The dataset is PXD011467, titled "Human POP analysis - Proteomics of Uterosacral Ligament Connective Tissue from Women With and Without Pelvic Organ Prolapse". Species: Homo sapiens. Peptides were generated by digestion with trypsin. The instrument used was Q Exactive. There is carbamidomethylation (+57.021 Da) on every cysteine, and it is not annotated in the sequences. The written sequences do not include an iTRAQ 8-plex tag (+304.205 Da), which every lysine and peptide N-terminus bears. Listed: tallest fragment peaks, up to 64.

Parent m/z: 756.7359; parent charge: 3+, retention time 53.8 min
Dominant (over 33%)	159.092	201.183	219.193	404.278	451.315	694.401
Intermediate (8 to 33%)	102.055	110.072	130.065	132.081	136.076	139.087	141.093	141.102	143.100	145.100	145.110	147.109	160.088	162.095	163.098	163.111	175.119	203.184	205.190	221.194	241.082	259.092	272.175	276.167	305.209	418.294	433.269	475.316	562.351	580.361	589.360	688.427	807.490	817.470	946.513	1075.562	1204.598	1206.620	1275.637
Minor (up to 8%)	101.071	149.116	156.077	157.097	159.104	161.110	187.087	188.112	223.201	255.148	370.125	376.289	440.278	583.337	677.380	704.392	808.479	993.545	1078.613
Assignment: VANVEEEEAWINEK (0.99)
Modifications: only the fixed ones
Elemental formula: C86[13C]14H158N24[15N]2O33
Calculated monoisotopic mass: 2267.1895 Da
Mass error: -1.6 ppm
Intensity explained: 40%
Backbone bonds with an ion: 13 of 13
Residues the ladder does not order: none
Labelled peaks:
m/z 451.315: y1
m/z 580.361: y2
m/z 694.401: y3
m/z 807.490: y4
m/z 404.278: b1
m/z 475.316: b2
m/z 589.360: b3
m/z 688.427: b4
m/z 817.470: b5
m/z 946.513: b6
m/z 1075.562: b7
m/z 1204.598: b8
m/z 1275.637: b9
m/z 562.351: y2-H2O
m/z 677.380: y3-NH3
m/z 376.289: a1
m/z 102.055: imm E
m/z 159.092: imm W